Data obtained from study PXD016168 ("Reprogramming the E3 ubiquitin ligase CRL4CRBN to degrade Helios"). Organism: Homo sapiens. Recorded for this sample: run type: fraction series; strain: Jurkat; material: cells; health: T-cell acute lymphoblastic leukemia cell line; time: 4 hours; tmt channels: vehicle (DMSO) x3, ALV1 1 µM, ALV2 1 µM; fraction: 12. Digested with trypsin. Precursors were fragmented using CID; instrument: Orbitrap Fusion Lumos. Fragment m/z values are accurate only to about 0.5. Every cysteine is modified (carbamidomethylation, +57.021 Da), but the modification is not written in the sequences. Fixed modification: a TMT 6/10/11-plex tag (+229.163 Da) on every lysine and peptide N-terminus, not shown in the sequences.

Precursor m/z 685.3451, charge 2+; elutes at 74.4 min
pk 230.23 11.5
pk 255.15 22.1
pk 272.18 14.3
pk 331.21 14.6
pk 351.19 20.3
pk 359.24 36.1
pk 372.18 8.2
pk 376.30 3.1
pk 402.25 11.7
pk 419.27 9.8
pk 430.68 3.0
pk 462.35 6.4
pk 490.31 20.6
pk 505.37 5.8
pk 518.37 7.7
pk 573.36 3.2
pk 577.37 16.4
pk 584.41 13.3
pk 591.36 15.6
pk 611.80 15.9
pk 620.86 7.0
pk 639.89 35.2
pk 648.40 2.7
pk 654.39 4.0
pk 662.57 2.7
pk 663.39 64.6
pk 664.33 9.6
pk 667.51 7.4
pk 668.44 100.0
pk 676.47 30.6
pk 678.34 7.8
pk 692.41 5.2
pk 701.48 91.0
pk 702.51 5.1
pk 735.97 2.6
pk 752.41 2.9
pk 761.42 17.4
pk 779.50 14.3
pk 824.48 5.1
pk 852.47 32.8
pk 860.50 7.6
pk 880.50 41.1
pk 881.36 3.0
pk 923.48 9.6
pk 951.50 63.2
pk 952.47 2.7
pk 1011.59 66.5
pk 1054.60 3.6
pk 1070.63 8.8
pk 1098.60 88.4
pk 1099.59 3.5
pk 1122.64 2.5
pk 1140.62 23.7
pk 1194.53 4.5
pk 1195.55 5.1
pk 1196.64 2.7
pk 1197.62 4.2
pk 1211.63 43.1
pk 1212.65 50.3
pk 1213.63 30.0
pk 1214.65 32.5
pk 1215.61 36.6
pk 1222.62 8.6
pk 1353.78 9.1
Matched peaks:
272.18: y2+
419.27: y3+
518.37: y4+
678.34: y5+
779.50: y6+
880.50: y7+
1011.59: y8+
359.24: b1+
490.31: b2+
591.36: b3+
692.41: b4+
852.47: b5+
951.50: b6+
1098.60: b7+
1195.55: b8+
255.15: y2-NH3+
402.25: y3-NH3+
761.42: y6-H2O+
573.36: b3-H2O+
331.21: a1+
462.35: a2+
824.48: a5+
923.48: a6+
676.47: p-H2O++
881.36: y7+ M+1
952.47: b6+ M+1
1099.59: b7+ M+1
1196.64: b8+ M+1
Potential peptides:
1. EMTTCVFPR (99%)
Modifications: only the fixed ones; Theoretical neutral mass: 1368.6733 Da; Error: +1.7 ppm; Intensity explained: 45%; Protein match: Poly(A)-specific ribonuclease PARN (PARN, O95453)